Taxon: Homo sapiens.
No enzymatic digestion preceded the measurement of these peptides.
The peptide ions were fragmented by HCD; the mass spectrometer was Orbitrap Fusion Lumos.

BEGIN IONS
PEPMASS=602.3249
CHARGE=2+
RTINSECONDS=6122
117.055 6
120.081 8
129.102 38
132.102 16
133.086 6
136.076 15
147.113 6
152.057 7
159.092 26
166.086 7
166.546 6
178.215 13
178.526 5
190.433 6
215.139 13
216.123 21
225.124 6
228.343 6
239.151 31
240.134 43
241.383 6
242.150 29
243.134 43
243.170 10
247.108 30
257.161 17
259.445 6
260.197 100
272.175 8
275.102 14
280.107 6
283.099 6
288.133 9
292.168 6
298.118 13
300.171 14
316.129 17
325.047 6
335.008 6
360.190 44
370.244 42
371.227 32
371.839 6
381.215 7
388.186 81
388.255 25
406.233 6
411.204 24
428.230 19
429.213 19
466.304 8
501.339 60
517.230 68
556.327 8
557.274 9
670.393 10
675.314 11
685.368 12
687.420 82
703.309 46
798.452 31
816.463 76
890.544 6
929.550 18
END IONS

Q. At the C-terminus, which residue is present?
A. Leucine or isoleucine (L/I)

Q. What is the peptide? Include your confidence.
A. (-17.03)-QYIEWLQKL
Estimated confidence: 0.99

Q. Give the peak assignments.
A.
y1 132.10
immonium Y 136.08
immonium W 159.09
IE-CO internal 215.14
IE-H2O internal 225.12
LQ internal 242.15
IE internal 243.13
y2-NH3 243.17
a2 247.11
QK internal 257.16
y2 260.20
WL-CO internal 272.18
b2 275.10
EW-CO internal 288.13
EW-H2O internal 298.12
WL internal 300.17
EW internal 316.13
a3 360.19
y3-H2O 370.24
y3-NH3 371.23
b3 388.19
y3 388.26
IEW-H2O internal 411.20
WLQ internal 428.23
IEW internal 429.21
y4 501.34
b4 517.23
WLQK internal 556.33
EWLQ internal 557.27
y5-NH3 670.39
a5 675.31
y5 687.42
b5 703.31
y6-H2O 798.45
y6 816.46
y7 929.55

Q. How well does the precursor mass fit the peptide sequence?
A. The mass error is +1.4 ppm, as the calculated m/z is 602.3241.

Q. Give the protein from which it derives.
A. Coagulation factor VII (F7, P08709), residues 442 to 450.

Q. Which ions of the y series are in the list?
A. y1, y2, y3, y4, y5, y6 and y7.